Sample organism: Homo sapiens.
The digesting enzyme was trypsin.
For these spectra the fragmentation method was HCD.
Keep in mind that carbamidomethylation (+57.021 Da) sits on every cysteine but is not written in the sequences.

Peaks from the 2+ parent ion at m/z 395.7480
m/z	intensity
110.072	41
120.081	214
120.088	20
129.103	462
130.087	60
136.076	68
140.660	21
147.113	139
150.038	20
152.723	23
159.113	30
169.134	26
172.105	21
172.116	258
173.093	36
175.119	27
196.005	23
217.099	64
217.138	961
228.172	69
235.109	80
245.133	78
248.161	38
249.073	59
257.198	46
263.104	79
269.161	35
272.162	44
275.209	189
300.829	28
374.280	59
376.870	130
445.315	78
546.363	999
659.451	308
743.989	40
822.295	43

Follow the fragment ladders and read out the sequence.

From precursor m/z 395.7480 and charge 2+, the neutral mass comes to 789.481 Da.

Series: y; read from: C-terminus; start: water plus a proton (19.018):
y1 147.113: +128.095 = K
y2 275.209: +128.096 = K
y3 374.280: +99.071 = V
y4 445.315: +71.035 = A
y5 546.363: +101.048 = T
y6 659.451: +113.088 = L/I
Gap between the last y ion and the whole peptide (MH+): 131.04 = M

For the matched peptide, MLTAVKK, the calculated mass is 789.478 Da. The masses do not tell L from I, so that choice is not read from the ladders.

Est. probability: 99%
Annotation: y5 = 546.363; a2 = 217.138; y1-H2O = 129.103; y6 = 659.451; y2 = 275.209; y1 = 147.113; b2 = 245.133; y4 = 445.315; int. VK = 228.172; y1-NH3 = 130.087; y3 = 374.280; y2-H2O = 257.198; int. TAV = 272.162; int. TA = 173.093